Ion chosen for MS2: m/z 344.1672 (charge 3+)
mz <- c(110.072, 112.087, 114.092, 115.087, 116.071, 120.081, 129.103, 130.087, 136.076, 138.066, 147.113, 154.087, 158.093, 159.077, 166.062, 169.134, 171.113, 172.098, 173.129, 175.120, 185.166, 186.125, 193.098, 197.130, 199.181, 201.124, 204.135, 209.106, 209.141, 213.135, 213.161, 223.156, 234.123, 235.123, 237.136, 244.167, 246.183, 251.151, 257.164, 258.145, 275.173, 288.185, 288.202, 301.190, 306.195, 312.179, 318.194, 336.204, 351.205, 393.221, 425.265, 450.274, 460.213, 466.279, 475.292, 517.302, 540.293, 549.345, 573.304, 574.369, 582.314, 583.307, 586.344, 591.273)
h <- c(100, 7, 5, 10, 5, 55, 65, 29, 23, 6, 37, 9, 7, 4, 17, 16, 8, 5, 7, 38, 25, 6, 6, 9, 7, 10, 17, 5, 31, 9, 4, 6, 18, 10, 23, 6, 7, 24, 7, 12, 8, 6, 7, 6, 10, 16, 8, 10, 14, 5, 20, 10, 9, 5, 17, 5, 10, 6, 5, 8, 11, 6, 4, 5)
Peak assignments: y(1) +R (175.120), y(2) +H (312.179), y(3) +L (425.265), y(3)(2+) (213.135), y(4) +D (540.293), y(1)-NH3 (158.093), imm(H) (110.072), imm(R-NH3) (112.087)
Sequence: MEVMDLHR (confidence 60%); or anything else (confidence 40%)
Observed mass: 1029.480 Da

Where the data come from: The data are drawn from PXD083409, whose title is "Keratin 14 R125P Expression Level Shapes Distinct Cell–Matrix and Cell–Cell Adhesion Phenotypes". Sample organism: Homo sapiens. Sample details: material: integrin adhesion complexes from keratinocytes; time: 72 h culture; extract: DTBP-crosslinked integrin adhesion complex isolation, in-gel trypsin digestion. The peptides result from digestion with trypsin. Mass spectrometer: Q Exactive HF.